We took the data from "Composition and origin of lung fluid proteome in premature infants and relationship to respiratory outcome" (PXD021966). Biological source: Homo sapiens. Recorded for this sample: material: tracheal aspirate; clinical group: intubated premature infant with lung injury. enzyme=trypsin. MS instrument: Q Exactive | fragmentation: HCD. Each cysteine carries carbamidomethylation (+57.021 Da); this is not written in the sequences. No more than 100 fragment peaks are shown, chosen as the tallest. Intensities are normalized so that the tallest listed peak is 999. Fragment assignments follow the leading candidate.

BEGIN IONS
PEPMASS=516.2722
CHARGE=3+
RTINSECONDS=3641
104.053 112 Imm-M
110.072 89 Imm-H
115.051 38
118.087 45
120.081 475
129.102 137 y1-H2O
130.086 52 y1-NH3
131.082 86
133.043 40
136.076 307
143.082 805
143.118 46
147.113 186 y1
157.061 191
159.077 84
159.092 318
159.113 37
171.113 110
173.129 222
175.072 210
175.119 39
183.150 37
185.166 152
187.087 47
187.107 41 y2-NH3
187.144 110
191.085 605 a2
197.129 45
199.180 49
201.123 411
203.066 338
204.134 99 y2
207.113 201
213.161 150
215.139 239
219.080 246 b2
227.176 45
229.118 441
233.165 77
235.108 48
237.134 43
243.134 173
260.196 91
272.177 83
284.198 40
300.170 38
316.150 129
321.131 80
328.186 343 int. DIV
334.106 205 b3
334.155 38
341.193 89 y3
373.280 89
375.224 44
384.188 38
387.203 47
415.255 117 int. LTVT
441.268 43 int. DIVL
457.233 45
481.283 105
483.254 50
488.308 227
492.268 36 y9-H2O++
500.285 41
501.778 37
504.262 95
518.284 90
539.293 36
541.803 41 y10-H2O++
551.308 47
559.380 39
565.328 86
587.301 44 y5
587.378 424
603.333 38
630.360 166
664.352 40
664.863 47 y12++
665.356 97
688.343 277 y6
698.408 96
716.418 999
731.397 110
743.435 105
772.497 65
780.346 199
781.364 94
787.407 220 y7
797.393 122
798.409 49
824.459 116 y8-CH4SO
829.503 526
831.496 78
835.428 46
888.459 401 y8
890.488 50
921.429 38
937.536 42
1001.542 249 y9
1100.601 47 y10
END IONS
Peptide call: SMDIVLTVTM[Oxidation]VHGK (prob. 99%)
Bond coverage: 11 of 13; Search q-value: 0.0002; Protein match: Mucin-5B (MUC5B, Q9HC84); Residues: 5142-5155